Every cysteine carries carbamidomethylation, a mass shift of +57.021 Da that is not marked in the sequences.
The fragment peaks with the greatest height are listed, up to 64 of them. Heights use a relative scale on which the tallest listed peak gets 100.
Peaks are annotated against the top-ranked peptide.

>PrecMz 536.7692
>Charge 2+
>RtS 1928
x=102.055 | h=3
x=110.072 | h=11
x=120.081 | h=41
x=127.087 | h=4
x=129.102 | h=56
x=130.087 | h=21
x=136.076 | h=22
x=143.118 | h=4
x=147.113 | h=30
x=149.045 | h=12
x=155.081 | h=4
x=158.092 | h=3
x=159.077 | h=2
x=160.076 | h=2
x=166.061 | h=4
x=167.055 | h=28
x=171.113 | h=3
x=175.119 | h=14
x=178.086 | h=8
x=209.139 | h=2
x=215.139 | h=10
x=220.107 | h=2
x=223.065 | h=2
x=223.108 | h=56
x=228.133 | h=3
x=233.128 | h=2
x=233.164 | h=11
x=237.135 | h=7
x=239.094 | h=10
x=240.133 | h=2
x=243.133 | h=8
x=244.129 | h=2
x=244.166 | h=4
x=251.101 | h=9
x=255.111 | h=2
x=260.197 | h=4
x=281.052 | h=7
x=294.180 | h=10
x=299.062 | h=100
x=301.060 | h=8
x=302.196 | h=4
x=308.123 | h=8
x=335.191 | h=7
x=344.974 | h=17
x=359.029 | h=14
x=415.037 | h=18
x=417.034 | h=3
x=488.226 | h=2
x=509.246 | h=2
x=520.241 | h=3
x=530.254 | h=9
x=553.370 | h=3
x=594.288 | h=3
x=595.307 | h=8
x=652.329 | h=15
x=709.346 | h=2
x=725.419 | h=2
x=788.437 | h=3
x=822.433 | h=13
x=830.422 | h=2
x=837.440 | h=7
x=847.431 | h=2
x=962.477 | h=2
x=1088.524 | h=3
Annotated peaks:
| m/z | ion |
|---|---|
| 147.113 | y1 +K |
| 335.191 | y3 +ST |
| 595.307 | y5 +PY |
| 652.329 | y6 +G |
| 822.433 | y8 +GL |
| 251.101 | b2 +SY |
| 308.123 | b3 +G |
| 129.102 | y1-H2O |
| 130.087 | y1-NH3 |
| 223.108 | a2 |
| 228.133 | internal GLG |
| 136.076 | imm. Y |
Assignment: SYGLGPYSTK - confident
Modified residues: none; Calculated monoisotopic mass: 1071.5237 Da; Matched intensity: 36%; Backbone bonds with an ion: 6 of 9; From protein: AAA+ ATPase domain-containing protein (PHATR_28219, B5Y3S3); Residues: 36-45; Taxon: Phaeodactylum tricornutum; Order not fixed by the main ion series: S1-Y2, P6-Y7, S8-T9

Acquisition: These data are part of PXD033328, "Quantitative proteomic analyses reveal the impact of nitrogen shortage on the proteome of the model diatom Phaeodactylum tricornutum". Sample origin: Phaeodactylum tricornutum. The sample: strain: Pt1 CCMP2561; material: cells; time: 7 days. Proteolytic enzyme: trypsin. Run on Q Exactive HF, fragmented with HCD.